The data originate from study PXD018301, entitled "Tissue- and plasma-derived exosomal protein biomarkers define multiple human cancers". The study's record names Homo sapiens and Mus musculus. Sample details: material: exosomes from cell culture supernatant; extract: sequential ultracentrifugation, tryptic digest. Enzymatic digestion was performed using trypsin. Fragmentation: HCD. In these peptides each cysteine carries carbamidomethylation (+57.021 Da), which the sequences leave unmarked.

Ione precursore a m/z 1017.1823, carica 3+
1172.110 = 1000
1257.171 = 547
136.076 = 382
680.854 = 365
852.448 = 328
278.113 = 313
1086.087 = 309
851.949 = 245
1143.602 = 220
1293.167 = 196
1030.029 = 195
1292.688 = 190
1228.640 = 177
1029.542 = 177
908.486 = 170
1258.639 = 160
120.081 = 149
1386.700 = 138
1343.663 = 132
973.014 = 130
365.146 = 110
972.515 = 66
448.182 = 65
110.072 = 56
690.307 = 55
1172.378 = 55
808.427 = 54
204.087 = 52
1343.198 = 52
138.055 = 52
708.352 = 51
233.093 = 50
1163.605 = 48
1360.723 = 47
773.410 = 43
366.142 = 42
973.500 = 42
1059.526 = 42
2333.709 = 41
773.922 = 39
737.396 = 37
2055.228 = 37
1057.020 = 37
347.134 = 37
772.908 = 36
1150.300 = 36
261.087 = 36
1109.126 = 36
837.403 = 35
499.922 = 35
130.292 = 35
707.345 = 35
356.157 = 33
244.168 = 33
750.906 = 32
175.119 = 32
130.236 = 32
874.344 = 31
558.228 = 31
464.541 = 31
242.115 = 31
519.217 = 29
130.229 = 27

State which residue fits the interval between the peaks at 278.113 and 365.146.
It works out to 87.033, which fits serine (S) (residue mass 87.032).

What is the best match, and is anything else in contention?
YNSTAGIGDLNQLSAAIPATRVEVSVSCR (prob. 99%)

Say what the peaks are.
136.08 -> imm(Y) | 175.12 -> y1 | 261.09 -> b2-NH3 | 278.11 -> b2 | 347.13 -> b3-H2O | 365.15 -> b3 | 448.18 -> b4-H2O | 519.22 -> b5-H2O | 680.85 -> y12^2 | 690.31 -> b7-NH3 | 707.35 -> b7 | 737.40 -> y13^2 | 772.91 -> y14^2 | 773.41 -> y14^2 13C | 808.43 -> y15^2 | 851.95 -> y16^2 | 852.45 -> y16^2 13C | 908.49 -> y17^2 | 972.52 -> y18^2 | 973.01 -> y18^2 13C | 1029.54 -> y19^2 | 1086.09 -> y20^2 | 1143.60 -> y21^2 | 1163.61 -> b23-NH3^2 | 1172.11 -> b23^2 | 1228.64 -> y23^2 | 1257.17 -> y24^2 | 1292.69 -> y25^2 | 1343.20 -> y26^2 | 1343.66 -> y12-NH3 | 1360.72 -> y12 | 1386.70 -> y27^2